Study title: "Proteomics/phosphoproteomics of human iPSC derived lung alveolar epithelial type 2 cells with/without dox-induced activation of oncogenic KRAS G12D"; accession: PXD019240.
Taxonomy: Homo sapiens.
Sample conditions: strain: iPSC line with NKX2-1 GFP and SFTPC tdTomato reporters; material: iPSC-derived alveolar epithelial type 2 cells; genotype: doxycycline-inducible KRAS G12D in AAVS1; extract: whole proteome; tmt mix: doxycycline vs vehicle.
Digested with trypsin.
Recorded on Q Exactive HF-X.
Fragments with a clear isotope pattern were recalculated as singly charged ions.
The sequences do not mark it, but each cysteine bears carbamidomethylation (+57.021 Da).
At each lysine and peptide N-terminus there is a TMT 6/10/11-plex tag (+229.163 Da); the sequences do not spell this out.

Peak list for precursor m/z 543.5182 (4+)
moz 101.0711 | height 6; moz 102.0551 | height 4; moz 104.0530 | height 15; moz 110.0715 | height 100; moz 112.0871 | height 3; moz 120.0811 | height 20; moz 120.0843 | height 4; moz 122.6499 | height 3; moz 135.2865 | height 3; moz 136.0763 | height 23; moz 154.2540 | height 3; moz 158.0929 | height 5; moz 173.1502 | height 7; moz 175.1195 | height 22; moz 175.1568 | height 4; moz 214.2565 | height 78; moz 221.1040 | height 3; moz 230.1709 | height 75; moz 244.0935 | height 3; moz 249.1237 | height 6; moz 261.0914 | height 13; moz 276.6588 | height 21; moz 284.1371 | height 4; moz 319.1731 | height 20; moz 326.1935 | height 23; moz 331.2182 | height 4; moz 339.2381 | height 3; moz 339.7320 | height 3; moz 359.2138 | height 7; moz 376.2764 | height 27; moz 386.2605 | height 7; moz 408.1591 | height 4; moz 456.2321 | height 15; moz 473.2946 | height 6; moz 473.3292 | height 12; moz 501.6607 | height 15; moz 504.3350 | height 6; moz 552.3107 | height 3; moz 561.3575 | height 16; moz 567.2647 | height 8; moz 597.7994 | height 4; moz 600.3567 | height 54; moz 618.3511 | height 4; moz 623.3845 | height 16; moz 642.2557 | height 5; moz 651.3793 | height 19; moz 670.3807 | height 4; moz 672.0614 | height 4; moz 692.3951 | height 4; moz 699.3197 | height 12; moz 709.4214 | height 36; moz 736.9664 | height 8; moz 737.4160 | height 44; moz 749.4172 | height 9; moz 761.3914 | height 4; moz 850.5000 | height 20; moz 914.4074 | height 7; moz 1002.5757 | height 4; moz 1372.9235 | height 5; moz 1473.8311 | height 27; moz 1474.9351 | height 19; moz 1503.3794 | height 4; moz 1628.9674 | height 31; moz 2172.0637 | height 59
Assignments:
| m/z | ion |
|---|---|
| 175.12 | y1 +R |
| 319.17 | y3 +GS |
| 456.23 | y4 +H |
| 699.32 | y6 +DQ |
| 914.41 | y8 +SQ |
| 567.26 | y15+++ |
| 359.21 | b1 +E |
| 600.36 | b4 +IAG |
| 737.42 | b5 +H |
| 850.50 | b6 +I |
| 158.09 | y1-NH3 |
| 284.14 | y5-NH3++ |
| 331.22 | a1 |
| 709.42 | a5 |
| 408.16 | int(MEF) |
| 101.07 | Q immonium |
| 102.06 | E immonium |
| 104.05 | M immonium |
| 110.07 | H immonium |
| 112.09 | R-NH3 immonium |
| 120.08 | F immonium |
| 230.17 | intact tag |
Match: EIAGHIMEFSQDQHGSR (99%)
Elemental formula: C89[13C]4H144N27[15N]O30S | Calculated mass: 2170.0428 Da | Precursor mass error: +0.4 ppm | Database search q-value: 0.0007 | Protein match: Pumilio homolog 1 (PUM1, Q14671) | Organism: Homo sapiens